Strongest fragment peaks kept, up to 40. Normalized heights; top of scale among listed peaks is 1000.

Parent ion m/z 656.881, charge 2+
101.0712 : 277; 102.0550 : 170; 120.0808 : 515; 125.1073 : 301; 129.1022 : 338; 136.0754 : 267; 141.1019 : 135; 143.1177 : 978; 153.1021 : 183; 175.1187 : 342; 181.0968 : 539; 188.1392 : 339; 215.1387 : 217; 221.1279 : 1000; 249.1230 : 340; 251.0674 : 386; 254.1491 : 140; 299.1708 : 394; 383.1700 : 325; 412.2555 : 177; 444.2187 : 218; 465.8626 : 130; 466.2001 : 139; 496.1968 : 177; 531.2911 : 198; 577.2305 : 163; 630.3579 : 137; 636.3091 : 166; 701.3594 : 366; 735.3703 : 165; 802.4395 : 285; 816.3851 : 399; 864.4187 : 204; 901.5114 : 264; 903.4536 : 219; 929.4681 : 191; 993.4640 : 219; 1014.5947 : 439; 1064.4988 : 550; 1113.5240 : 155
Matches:
- [+57.0215]-LQLVQGELLSR - very low
- ANLIAARANSRR - very low
Matched peaks for the first candidate: 143.1177 a1 | 1014.5947 y9 | 299.1708 b2 | 175.1187 y1 | 802.4395 y7 | 101.0712 imm. Q | 901.5114 y8 | 412.2555 b3 | 102.0550 imm. E

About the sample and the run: Derived from Chlorella vulgaris. Conditions of this sample: material: whole cells; treatment: spark discharge; extract: pellet; time: directly processed. The peptides come from proteins digested with trypsin. Fragmentation by HCD; spectra measured on Q Exactive.